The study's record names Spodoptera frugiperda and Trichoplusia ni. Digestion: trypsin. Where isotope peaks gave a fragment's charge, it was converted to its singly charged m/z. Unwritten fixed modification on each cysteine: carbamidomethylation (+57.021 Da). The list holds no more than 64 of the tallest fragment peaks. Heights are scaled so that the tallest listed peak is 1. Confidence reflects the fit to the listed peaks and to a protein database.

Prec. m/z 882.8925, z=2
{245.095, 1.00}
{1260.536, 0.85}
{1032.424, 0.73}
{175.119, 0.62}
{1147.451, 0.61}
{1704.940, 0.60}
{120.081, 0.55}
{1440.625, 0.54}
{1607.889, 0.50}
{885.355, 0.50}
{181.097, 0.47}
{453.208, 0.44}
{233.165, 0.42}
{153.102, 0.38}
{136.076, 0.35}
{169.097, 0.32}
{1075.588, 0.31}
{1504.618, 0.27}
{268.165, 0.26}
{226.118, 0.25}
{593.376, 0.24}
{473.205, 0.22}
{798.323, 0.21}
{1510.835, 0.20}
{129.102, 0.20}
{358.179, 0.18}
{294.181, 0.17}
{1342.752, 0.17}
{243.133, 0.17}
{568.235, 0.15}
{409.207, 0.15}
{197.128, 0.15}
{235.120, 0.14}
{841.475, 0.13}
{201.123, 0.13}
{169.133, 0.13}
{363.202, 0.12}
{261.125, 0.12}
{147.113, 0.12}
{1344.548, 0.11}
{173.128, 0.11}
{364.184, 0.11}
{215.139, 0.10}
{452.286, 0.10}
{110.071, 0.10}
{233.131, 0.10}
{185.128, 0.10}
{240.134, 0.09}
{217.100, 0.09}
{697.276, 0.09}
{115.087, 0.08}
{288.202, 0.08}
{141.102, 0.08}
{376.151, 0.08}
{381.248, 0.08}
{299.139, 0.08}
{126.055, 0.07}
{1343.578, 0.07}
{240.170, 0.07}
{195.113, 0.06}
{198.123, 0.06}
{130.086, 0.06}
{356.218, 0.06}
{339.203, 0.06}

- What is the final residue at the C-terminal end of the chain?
  R, arginine.

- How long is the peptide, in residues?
  A total of 14 residues.

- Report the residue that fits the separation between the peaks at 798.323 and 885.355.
  The residue matching the gap of 87.032 is serine (S), residue mass 87.032.

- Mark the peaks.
  y1 +R (175.119), y3 +YD (453.208), y4 +D (568.235), y5 +E (697.276), y6 +T (798.323), y7 +S (885.355), y8 +F (1032.424), y9 +D (1147.451), y10 +L (1260.536), y12 +PM[+15.9949] (1504.618), y11-CH4SO (1343.578), y12-CH4SO (1440.625), a2 (233.165), int. IPM[+15.9949] (358.179), int. M[+15.9949]LD (376.151), int. PM[+15.9949]LD (473.205), imm. F (120.081), imm. Y (136.076)

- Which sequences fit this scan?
  - FIPM[+15.9949]LDFSTEDYDR (prob. 0.99)

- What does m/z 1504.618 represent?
  m/z 1504.618, ion y12, the last 12 residues (PMLDFSTEDYDR), charge 1+.

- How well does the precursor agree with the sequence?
  Calculated m/z: 882.8929; error: -0.5 ppm.

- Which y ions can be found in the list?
  y1, y3, y4, y5, y6, y7, y8, y9, y10 and y12.